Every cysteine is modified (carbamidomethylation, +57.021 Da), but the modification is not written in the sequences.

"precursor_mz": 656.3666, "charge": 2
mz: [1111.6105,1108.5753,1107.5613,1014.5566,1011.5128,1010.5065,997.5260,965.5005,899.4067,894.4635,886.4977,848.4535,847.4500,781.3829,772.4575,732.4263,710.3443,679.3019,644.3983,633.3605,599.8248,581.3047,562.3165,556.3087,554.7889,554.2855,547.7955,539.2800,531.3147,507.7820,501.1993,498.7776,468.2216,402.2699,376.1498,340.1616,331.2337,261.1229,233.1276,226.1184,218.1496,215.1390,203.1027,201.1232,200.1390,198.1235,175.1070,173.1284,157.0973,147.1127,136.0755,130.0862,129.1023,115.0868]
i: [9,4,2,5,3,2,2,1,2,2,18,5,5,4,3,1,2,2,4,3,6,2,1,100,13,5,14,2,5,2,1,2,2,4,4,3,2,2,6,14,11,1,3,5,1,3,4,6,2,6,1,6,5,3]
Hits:
* LSPQNQIEAIAK [0.99]
Molecular formula: C57H98N16O19 | Monoisotopic mass: 1310.7194 Da | Mass error: -0.6 ppm | Backbone bonds with an ion: 11 of 11 | Neutral mass: 1310.719 Da
Interpreted peaks: y10++ at 556.3087, y8 at 886.4977, internal PQ at 226.1184, y10-NH3++ at 547.7955, y2 at 218.1496, y10 at 1111.6105, a2 at 173.1284, y1-NH3 at 130.0862, y1 at 147.1127, y11++ at 599.8248, y9 at 1014.5566, y1-H2O at 129.1023, b2 at 201.1232, y5 at 531.3147, y4 at 402.2699, y6 at 644.3983, internal PQN at 340.1616, y7 at 772.4575, internal PQ-CO at 198.1235, internal PQNQI at 581.3047, internal PQNQ at 468.2216, y9-NH3 at 997.5260, y9-H2O++ at 498.7776, y3 at 331.2337, internal PQNQIE at 710.3443, y9++ at 507.7820, y2-H2O at 200.1390
Probable co-eluting peptide: TTPYDVASQISK, charge 2, m/z 655.33; its peaks: b2 at 203.1027, y5 at 562.3165, y6 at 633.3605, y7 at 732.4263, y8 at 847.4500, y10 at 1107.5613

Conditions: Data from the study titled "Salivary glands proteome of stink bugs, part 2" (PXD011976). The sample under study is from Nezara viridula. Sample details: material: salivary glands; sex and stage: mature female; extract: soluble protein extract, trypsin digest. The protein sample was treated with trypsin for digestion. Acquisition was done on Q Exactive Plus.